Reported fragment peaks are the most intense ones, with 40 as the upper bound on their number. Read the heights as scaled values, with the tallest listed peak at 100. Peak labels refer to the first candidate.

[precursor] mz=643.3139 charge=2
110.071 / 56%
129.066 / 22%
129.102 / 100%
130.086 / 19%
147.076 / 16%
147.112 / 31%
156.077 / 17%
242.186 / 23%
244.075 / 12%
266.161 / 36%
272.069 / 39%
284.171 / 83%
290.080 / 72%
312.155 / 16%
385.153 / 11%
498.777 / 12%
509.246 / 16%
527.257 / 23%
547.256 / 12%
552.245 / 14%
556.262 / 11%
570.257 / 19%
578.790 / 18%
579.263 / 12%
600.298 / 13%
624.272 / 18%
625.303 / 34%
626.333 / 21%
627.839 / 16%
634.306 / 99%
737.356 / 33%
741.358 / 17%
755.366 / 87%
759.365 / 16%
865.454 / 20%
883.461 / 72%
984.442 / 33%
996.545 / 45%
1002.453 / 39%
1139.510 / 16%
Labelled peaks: y1 +K 147.11; y2 +H 284.17; y4 +QD 527.26; y6 +LD 755.37; y7 +K 883.46; y8 +L 996.55; y8^2 498.78; y9^2 +C(+57.02) 578.79; b2 +EC(+57.02) 290.08; b6 759.37; b8 +QD 1002.45; b9 +H 1139.51; b9^2 570.26; y1-H2O 129.10; y1-NH3 130.09; y2-H2O 266.16; y4-H2O 509.25; y5-H2O 624.27; y6-H2O 737.36; y7-H2O 865.45; b2-H2O 272.07; b3-H2O 385.15; b5-H2O 626.33; b6-H2O 741.36; b8-H2O 984.44; p-H2O^2 634.31; LK internal 242.19; imm. H 110.07
Peptide: EC(+57.02)LKLDQDHK - 0.99
PTMs: carbamidomethylation on C2
Formula: C53H88N16O19S
Calculated mass: 1284.6132 Da
Mass error: +0.0 ppm
Share of listed intensity explained: 85%
Bond coverage: 7 of 9
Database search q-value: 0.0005
Residues whose order the peaks leave open: L5-D6, Q7-D8

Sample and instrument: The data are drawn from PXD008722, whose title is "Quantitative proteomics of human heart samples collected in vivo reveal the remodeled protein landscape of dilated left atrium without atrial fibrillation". The sample was prepared from Homo sapiens. Recorded for this sample: material: right atrium biopsy; clinical group: mitral valve regurgitation; fraction: 11. The proteins underwent trypsin digestion. Instrument = Q Exactive; fragmentation = HCD.